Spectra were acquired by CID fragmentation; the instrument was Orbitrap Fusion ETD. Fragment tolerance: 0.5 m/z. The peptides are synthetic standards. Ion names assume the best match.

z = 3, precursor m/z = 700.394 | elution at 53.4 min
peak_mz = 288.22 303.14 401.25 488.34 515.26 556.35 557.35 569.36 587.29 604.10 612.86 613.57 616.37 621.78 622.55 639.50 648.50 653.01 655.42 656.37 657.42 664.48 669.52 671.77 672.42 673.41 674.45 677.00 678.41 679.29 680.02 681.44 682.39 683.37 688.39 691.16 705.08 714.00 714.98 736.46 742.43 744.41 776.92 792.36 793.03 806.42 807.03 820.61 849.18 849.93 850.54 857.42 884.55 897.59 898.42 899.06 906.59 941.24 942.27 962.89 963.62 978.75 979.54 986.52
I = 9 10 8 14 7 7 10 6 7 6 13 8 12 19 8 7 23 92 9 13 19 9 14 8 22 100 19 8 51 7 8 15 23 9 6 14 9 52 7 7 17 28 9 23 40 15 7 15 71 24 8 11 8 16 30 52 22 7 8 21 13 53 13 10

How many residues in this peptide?
Peptide length = 19 residues.

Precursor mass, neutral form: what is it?
That works out to 2098.160 Da: (m/z − 1.00728) × 3.

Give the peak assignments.
- 288.22: y2
- 401.25: y3
- 488.34: y4
- 616.37: y5
- 673.41: y6
- 744.41: y7
- 857.42: y8
- 986.52: y9
- 776.92: y14²⁺
- 820.61: y15²⁺
- 884.55: y16²⁺
- 941.24: y17²⁺
- 557.35: b10²⁺
- 621.78: b11²⁺
- 678.41: b12²⁺
- 714.00: b13²⁺
- 742.43: b14²⁺
- 806.42: b15²⁺
- 849.93: b16²⁺
- 906.59: b17²⁺
- 962.89: b18²⁺
- 655.42: y6-H2O
- 656.37: y6-NH3
- 669.52: b12-H2O²⁺
- 705.08: b13-H2O²⁺
- 897.59: b17-H2O²⁺
- 674.45: y6 13C

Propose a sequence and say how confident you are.
#1 MSLQSPSRLLELAGQSLLR: 99%

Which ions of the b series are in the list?
b10, b11, b12, b13, b14, b15, b16, b17 and b18.

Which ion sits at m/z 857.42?
The peak at m/z 857.42 belongs to y8, i.e. the last 8 residues (LAGQSLLR), charge 1+.

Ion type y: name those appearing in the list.
y2, y3, y4, y5, y6, y7, y8, y9, y14, y15, y16 and y17.